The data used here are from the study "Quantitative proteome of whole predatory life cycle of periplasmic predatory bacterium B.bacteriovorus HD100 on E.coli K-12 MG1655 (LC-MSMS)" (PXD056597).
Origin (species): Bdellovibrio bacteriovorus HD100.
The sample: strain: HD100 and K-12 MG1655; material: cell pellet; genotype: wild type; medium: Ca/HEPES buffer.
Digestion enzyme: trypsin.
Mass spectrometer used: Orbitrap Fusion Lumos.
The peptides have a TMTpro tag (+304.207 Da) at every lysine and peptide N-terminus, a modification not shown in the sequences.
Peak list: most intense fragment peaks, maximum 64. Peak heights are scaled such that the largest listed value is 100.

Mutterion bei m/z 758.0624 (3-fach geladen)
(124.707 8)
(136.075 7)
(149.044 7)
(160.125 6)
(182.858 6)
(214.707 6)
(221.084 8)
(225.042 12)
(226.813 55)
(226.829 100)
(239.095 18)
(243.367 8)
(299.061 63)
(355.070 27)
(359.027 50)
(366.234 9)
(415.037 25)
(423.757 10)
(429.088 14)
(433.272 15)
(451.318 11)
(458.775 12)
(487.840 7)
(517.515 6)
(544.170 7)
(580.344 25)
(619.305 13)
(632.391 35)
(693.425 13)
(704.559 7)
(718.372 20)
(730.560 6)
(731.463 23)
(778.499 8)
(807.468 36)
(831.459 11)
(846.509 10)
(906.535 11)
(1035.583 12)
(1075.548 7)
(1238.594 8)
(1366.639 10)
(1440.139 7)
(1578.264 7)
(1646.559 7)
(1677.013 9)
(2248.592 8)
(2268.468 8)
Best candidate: QFLNVEYDQLVSEIDR, very high
Modified residues: only the fixed ones
Formula: C95[13C]7H159N23[15N]2O33
Calculated monoisotopic mass: 2271.1708 Da
Precursor error: -2.4 ppm
Matched intensity: 22%
Bond coverage: 9 of 15
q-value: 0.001
Source protein: Flagellin (flaA, Q6MQQ2)
Peak annotations: [(136.08, "Y immonium"), (433.27, "b1"), (580.34, "b2"), (619.31, "y5"), (693.43, "b3"), (718.37, "y6"), (807.47, "b4"), (831.46, "y7"), (906.54, "b5"), (1035.58, "b6"), (1366.64, "y11")]